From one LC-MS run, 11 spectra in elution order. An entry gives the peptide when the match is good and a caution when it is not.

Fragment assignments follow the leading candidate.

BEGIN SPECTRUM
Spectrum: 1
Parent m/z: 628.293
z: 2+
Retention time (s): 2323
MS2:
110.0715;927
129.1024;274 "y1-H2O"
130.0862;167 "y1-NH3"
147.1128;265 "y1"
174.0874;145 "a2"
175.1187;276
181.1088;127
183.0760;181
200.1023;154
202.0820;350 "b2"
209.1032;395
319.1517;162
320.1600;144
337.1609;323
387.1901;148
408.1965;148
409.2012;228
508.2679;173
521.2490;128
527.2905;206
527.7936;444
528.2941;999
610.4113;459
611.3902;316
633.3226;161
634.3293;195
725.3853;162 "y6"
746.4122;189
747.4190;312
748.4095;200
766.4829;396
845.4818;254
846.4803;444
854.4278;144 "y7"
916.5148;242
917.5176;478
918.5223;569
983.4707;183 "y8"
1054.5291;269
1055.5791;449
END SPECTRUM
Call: NSAEETTQTFK 90%
Formula: C52H82N14O22

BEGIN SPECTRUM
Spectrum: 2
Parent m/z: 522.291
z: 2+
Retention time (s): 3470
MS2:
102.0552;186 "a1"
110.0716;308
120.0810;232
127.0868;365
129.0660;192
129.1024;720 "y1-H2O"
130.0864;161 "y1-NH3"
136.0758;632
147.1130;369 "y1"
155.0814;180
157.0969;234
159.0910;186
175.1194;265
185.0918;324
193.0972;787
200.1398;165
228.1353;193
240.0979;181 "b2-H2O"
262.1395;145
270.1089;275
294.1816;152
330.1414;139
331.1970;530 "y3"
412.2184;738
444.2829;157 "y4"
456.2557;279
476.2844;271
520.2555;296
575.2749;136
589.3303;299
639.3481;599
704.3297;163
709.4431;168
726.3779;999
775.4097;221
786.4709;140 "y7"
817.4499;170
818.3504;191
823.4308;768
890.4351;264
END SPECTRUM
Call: EQTIQLPSK 90%
Formula: C45H78N12O16

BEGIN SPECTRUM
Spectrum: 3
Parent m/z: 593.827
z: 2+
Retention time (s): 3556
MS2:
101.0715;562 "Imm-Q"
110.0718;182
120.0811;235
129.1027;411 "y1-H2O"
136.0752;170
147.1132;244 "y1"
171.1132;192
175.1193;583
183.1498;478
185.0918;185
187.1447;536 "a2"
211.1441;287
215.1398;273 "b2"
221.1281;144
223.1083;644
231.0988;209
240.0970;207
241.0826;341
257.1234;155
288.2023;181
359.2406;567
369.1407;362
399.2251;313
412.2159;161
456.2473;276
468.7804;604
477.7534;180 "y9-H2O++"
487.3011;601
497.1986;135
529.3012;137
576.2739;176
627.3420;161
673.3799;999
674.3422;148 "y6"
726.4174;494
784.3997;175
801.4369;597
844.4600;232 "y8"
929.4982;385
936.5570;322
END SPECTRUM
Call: TLQGIANQVDK 90%
Formula: C50H87N15O18

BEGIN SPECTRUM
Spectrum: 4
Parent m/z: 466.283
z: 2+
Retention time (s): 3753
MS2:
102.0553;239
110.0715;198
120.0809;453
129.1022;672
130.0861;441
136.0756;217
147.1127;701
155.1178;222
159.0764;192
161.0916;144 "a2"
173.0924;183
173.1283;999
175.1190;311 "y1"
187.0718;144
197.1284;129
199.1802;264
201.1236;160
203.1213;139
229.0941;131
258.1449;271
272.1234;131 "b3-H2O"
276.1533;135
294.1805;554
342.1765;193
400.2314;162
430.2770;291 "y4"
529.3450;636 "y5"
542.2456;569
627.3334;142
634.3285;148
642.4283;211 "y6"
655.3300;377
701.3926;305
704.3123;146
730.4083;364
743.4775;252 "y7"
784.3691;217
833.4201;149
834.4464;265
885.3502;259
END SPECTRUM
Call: TSTIVALAR 99%
Formula: C40H74N12O13

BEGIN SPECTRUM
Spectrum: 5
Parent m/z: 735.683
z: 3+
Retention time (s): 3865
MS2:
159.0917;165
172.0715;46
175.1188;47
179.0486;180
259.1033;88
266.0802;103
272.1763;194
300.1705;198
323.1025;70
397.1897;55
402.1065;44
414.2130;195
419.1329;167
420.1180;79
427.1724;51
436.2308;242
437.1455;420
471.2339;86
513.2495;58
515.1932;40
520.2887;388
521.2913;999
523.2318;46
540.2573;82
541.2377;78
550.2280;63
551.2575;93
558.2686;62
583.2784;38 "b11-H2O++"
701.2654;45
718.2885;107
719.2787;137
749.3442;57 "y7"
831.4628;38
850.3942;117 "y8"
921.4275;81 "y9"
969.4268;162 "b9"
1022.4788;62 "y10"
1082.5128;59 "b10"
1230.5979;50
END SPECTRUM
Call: SANHTLTDELTTATTNTNGDK 90%
Formula: C88H145N27O39

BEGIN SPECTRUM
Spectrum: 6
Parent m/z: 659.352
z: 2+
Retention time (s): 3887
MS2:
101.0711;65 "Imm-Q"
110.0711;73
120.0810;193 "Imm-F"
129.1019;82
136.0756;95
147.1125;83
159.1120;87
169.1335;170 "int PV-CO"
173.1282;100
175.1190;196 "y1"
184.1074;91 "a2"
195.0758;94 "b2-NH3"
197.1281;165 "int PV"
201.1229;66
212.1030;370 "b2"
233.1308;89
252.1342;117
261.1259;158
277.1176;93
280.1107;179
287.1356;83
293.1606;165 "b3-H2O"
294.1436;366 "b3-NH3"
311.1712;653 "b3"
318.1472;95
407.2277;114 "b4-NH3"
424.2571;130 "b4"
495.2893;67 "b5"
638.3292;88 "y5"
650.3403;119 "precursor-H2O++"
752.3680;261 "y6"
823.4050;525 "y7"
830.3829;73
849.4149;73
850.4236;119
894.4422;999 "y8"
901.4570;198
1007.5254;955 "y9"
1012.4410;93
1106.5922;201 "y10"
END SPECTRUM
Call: NPVLAANSTQFR 99%
Formula: C57H92N18O18

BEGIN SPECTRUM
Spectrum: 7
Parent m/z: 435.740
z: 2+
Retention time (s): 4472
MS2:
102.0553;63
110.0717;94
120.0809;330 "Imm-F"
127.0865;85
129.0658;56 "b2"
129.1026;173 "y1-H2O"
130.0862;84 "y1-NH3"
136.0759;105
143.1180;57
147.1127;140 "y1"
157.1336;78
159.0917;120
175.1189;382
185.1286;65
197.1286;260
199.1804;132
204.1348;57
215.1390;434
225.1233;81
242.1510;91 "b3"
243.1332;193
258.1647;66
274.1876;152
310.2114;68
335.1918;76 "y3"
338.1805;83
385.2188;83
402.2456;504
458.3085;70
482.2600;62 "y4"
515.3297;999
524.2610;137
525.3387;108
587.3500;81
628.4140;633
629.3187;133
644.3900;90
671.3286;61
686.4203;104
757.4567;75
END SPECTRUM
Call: AGIFFSTK 90%
Formula: C42H63N9O11

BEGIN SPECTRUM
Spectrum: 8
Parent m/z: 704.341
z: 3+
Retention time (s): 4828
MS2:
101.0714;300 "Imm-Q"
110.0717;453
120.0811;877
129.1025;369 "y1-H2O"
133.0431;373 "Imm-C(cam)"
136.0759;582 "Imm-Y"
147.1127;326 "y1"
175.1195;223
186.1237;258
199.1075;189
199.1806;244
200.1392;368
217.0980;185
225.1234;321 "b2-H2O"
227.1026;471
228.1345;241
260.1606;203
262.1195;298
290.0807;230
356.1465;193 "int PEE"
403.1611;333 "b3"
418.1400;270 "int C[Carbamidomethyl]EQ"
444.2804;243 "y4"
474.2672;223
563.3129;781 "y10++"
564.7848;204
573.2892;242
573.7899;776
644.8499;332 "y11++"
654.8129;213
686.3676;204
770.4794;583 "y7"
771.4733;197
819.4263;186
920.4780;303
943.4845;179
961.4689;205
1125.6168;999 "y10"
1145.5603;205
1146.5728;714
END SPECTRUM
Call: [Acetyl]-SIC[Carbamidomethyl]EQYYPEEPTKPTVK 90%
Formula: C94H143N21O32S

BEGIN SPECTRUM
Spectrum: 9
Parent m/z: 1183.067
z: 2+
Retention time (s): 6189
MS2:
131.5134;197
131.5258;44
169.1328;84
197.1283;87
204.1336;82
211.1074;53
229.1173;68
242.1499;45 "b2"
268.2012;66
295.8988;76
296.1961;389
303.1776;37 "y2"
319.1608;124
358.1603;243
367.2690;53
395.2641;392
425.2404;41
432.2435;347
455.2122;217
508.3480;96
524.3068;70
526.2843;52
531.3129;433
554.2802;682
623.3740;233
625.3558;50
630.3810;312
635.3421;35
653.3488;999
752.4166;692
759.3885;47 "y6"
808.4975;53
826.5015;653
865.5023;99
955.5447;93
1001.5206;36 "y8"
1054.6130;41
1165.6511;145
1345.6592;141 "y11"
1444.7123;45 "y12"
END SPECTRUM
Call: LQEANSDYVSQEEIDELVQR 90%
Formula: C99H157N27O40

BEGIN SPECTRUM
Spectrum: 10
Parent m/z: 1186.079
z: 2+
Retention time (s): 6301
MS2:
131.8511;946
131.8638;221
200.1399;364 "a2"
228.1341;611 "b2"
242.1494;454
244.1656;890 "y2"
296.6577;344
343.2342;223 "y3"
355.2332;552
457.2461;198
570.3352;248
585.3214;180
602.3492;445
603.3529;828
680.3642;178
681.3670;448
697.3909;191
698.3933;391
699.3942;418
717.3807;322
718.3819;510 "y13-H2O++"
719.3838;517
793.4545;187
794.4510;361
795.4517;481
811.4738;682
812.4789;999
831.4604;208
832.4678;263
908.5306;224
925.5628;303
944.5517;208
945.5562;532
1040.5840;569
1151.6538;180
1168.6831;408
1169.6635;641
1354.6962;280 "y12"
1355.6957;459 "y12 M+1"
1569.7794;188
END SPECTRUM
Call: NLSASGDSADVSYQSTFANIVPK 60%

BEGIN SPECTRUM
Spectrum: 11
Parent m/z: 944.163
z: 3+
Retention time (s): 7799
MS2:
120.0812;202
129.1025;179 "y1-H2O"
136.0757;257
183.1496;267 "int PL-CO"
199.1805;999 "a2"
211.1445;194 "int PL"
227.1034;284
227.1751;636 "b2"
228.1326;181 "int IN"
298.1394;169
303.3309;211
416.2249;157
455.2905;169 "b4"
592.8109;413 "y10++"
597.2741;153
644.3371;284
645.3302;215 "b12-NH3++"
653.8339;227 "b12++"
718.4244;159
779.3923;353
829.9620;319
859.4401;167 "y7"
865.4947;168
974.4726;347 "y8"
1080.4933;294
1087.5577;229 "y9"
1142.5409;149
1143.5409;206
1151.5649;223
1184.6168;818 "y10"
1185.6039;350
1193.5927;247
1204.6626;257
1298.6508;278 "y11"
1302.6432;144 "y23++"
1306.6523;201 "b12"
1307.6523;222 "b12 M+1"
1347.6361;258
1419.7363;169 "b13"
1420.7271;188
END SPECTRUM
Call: LILDIENSHVGDLINPLDENLENIK 90%
Formula: C124H204N32O43

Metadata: Proteolysis was carried out with trypsin. Precursor fragmentation: HCD.